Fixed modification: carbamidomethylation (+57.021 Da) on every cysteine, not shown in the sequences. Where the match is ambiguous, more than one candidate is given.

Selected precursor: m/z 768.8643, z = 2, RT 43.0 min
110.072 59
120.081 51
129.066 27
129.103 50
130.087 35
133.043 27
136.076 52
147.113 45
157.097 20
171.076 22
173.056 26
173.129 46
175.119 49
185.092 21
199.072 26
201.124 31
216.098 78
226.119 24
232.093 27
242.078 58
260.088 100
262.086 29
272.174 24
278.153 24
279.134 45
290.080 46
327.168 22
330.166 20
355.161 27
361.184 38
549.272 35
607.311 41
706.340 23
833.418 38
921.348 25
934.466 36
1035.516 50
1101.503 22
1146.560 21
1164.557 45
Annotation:
y(1)-H2O	129.103
y(1)-NH3	130.087
y(1)	147.113
b(2)	173.056
a(3)	232.093
b(3)-H2O	242.078
b(3)	260.088
y(2)	278.153
int SIE	330.166
b(4)-H2O	355.161
y(5)	549.272
y(8)	833.418
y(9)	934.466
y(10)	1035.516
y(11)	1164.557
Peptide call: DGSIETTGNLGDVMK 0.99
Formula: C62H105N17O26S
Explained intensity: 41%
Cleavages seen: 9 of 14
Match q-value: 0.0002
Precursor neutral mass: 1535.714 Da

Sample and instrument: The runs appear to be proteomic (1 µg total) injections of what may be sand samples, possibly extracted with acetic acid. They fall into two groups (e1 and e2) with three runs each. The protein sample was treated with trypsin for digestion. Fragmented using HCD.